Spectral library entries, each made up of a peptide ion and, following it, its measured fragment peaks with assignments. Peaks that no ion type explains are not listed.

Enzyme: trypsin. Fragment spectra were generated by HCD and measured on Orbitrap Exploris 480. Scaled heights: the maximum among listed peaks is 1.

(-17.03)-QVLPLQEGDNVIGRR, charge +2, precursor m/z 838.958
112.087 <0.15> = imm R-NH3; 158.092 <0.16> = y1-NH3; 175.119 <0.61> = y1; 183.149 <0.27> = int(LP-CO); 211.144 <0.17> = int(LP);
315.131 <0.15> = int(QEG); 339.203 <0.42> = int(PLQ); 371.216 <0.18> = y3-NH3; 421.244 <0.25> = b4; 443.746 <0.41> = y8(2+);
468.245 <0.24> = int(PLQE); 484.301 <0.13> = y4-NH3; 534.327 <0.15> = b5; 640.291 <0.43> = int(PLQEGD); 668.853 <0.67> = y12-NH3(2+);
677.365 <0.86> = y12(2+); 714.437 <1.00> = y6; 733.909 <0.19> = y13(2+); 830.443 <0.61> = precursor-NH3(2+); 869.459 <0.25> = y8-NH3;
886.491 <0.20> = y8; 998.502 <0.30> = y9-NH3; 1126.553 <0.25> = y10-NH3; 1336.693 <0.21> = y12-NH3; 1502.793 <0.21> = b14
How sure: 99%

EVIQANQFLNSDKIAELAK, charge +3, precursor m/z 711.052
101.071 <0.24> = imm Q; 102.055 <0.11> = a1; 120.081 <0.15> = imm F; 129.102 <0.29> = y1-H2O; 147.113 <0.26> = y1;
185.129 <0.12> = int(IA); 201.123 <0.98> = a2; 211.107 <0.15> = b2-H2O; 218.150 <0.19> = y2; 229.118 <0.70> = b2;
242.150 <0.38> = int(IQ); 324.192 <0.14> = b3-H2O; 331.233 <0.11> = y3; 531.317 <0.13> = y5; 601.348 <0.12> = y11(2+);
674.878 <0.18> = y12(2+); 730.392 <0.13> = y13-NH3(2+); 738.907 <0.11> = y13(2+); 795.928 <0.43> = y14(2+); 822.935 <0.12> = y15-NH3(2+);
831.446 <1.00> = y15(2+); 886.479 <0.15> = y16-H2O(2+); 886.964 <0.67> = y16-NH3(2+); 895.477 <0.55> = y16(2+); 952.017 <0.32> = y17(2+);
974.545 <0.14> = y9; 1088.595 <0.30> = y10; 1201.680 <0.20> = y11; 1348.750 <0.16> = y12
How sure: 99%

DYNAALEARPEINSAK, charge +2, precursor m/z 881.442
129.102 <0.49> = y1-H2O; 130.086 <0.30> = y1-NH3; 147.113 <0.77> = y1; 218.150 <0.47> = y2; 251.102 <0.67> = a2;
279.097 <0.42> = b2; 305.182 <0.42> = y3; 393.140 <0.74> = b3; 419.225 <0.35> = y4; 464.177 <0.66> = b4;
518.189 <0.21> = b5-NH3; 532.313 <0.18> = y5; 535.214 <0.47> = b5; 648.300 <0.14> = b6; 649.859 <0.17> = y12(2+);
685.380 <0.15> = y13(2+); 742.395 <0.48> = y14(2+); 758.406 <0.42> = y7; 823.929 <0.54> = y15(2+); 872.439 <0.31> = precursor-H2O(2+);
872.933 <1.00> = precursor-NH3(2+); 914.505 <0.22> = y8; 985.543 <0.54> = y9; 1004.482 <0.47> = b9; 1114.585 <0.68> = y10;
1227.670 <0.76> = y11; 1230.578 <0.28> = b11; 1298.703 <0.65> = y12; 1343.660 <0.29> = b12; 1369.745 <0.25> = y13;
1457.708 <0.24> = b13; 1483.786 <0.14> = y14; 1544.731 <0.17> = b14; 1615.779 <0.30> = b15; 1616.777 <0.34> = b15 iso1
How sure: 99%